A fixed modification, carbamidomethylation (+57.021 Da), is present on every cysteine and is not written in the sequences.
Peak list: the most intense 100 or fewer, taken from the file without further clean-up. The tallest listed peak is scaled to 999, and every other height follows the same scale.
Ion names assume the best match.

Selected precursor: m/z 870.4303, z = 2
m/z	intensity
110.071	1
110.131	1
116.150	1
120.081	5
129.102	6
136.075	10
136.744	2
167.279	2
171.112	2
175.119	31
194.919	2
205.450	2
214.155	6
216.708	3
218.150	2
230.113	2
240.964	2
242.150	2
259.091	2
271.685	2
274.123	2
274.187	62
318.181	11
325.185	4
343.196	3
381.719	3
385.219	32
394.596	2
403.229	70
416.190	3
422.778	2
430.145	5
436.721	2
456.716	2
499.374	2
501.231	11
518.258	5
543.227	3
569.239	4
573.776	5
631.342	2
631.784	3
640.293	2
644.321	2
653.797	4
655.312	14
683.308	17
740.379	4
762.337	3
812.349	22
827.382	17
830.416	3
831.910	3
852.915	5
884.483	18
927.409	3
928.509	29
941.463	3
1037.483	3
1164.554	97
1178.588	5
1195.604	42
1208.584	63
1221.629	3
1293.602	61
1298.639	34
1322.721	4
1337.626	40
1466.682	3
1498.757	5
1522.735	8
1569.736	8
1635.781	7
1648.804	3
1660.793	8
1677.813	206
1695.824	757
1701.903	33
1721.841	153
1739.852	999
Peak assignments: 175.119 is y1 +R; 274.187 is y2 +V; 403.229 is y3 +E; 518.258 is y4 +D; 631.342 is y5 +I; 928.509 is y8 +PTV; 1208.584 is y10 +LE[+37.9469]; 1569.736 is y13 +FVD; 171.112 is b2 +AV; 318.181 is b3 +F; 812.349 is b7; 1337.626 is b12; 1466.682 is b13 +E; 385.219 is y3-H2O; 501.231 is y4-NH3; 653.797 is y11-NH3++; 1739.852 is precursor; 120.081 is immonium F
Best hit: AVFVDLEPTVIDEVR, carrying a calcium ion in place of two protons (+37.947 Da) at an undetermined site
Probability: 0.40

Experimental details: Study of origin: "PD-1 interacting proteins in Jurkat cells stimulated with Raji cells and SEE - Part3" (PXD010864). The sample originates from Homo sapiens. The sample: strain: Jurkat T cells with Raji B cells; material: cell lysate; extract: Strep-Tactin affinity purification of PD-1 complexes. The digesting enzyme was trypsin. Tandem mass spectra were obtained on Orbitrap Fusion Lumos. Peaks come from MaxQuant's processed lists, in which most multiply charged fragments are given as 1+.